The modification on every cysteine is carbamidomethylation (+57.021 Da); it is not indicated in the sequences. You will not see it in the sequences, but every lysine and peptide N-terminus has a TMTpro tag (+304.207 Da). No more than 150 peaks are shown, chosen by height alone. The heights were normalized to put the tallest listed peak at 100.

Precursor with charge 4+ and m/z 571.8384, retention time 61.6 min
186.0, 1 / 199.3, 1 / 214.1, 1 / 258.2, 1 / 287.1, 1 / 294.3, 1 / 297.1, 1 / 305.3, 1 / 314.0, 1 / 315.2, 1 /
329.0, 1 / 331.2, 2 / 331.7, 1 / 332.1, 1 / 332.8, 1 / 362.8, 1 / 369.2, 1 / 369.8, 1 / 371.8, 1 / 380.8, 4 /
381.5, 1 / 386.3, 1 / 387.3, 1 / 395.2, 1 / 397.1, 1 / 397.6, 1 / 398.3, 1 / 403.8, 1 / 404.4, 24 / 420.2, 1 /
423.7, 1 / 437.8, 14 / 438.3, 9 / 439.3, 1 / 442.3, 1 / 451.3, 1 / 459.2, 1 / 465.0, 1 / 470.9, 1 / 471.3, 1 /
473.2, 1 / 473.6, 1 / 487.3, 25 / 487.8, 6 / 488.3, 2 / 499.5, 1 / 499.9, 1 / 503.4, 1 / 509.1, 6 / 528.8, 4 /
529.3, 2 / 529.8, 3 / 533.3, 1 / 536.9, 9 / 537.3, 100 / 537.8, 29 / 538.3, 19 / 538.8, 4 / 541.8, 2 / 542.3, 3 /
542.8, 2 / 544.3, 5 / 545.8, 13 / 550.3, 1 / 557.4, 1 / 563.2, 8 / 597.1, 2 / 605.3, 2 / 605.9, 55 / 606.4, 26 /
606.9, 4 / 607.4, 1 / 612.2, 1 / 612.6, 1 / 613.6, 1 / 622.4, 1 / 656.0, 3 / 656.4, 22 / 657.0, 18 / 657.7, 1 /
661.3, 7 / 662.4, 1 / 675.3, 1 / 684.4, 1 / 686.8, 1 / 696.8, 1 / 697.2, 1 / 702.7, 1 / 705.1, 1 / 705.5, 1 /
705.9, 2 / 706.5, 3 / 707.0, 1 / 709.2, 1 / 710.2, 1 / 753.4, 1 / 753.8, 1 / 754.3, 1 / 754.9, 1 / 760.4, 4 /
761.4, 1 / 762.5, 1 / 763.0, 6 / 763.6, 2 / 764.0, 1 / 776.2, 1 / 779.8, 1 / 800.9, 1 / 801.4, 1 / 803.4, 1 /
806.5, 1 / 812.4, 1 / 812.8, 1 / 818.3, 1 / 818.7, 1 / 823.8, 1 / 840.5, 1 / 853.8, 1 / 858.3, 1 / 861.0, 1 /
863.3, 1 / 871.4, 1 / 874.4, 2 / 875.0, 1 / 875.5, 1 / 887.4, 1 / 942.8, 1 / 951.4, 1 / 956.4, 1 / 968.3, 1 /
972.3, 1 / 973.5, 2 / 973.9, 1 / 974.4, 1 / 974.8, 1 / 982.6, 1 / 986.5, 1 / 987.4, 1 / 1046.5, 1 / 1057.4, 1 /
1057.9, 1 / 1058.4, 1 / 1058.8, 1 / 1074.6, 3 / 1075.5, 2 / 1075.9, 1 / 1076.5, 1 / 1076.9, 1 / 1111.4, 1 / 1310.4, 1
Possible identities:
1. DLQVNVTPDDKK (confidence 0.99)
Mods: only the fixed ones
Molecular formula: C82[13C]21H173N19[15N]6O31
Share of listed intensity explained: 34%
From protein: RND multidrug efflux transporter, Acriflavin resistance protein (KY5_2148c, A0A291Q6M6)
Protein positions: 180-191
Organism: Streptomyces formicae
Precursor neutral mass: 2283.324 Da
What each peak is:
605.9 y5++
537.8 b7++
487.3 b6++
656.4 y6++
661.3 b3
763.0 y8++
509.1 y8+++
528.8 b7-H2O++
380.8 b4++
760.4 b4
542.3 y9+++
1074.6 b7
705.9 y7++
1075.5 b7 13C
662.4 b3 13C
761.4 b4 13C

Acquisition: Sample origin: Streptomyces formicae. Sample conditions: material: whole-cell biomass; medium: SFM agar; time: 5 days growth. Proteolysis was carried out with trypsin. Fragment spectra were generated by CID and measured on Orbitrap Eclipse. Fragments were measured at unit resolution, so match them within 0.5 m/z.